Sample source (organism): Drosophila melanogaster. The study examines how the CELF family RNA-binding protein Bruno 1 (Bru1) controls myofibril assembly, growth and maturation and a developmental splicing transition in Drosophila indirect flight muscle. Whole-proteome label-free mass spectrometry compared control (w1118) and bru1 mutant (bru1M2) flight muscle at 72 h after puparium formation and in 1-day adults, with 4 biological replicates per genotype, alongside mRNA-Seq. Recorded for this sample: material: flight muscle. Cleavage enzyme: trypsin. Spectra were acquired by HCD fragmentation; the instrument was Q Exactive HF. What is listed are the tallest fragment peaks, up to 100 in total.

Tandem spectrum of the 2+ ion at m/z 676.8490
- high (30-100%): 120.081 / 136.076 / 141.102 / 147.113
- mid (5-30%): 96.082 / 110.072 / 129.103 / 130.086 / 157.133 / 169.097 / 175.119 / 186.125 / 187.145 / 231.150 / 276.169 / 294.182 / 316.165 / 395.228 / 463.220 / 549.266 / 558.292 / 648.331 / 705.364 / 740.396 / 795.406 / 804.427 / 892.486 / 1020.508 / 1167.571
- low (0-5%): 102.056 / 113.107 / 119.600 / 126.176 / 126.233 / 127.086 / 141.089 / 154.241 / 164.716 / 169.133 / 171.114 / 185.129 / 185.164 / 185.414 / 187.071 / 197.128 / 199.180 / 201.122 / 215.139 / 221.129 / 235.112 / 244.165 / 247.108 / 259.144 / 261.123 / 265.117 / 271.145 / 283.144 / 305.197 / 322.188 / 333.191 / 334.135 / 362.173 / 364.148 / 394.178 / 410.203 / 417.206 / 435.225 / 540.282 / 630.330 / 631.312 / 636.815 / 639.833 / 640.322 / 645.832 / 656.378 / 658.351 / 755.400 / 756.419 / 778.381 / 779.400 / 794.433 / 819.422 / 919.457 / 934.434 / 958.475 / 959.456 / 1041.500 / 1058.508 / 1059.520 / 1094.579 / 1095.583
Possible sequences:
* K[Carbamidomethyl]FTDVFYTFK: 75%
* [Carbamidomethyl]-KFTDVFYTFK: 15%
Precursor neutral mass: 1351.683 Da
What each peak is, assuming the first:
imm(F)	120.081
y1-H2O	129.103
y1-NH3	130.086
imm(Y)	136.076
y1	147.113
internal YT-H2O	247.108
internal YT	265.117
y2-H2O	276.169
y2	294.182
a2	305.197
b2-NH3	316.165
b2	333.191
internal DVF	362.173
internal FTD	364.148
y3	395.228
b3-NH3	417.206
internal FTDV	463.220
y4-H2O	540.282
b4	549.266
y4	558.292
b5-H2O	630.330
b5-NH3	631.312
b5	648.331
y5	705.364
b6-NH3	778.381
b6	795.406
y6	804.427
y7	919.457
b7	958.475
y8	1020.508
b8-H2O	1041.500
b8	1059.520
y9	1167.571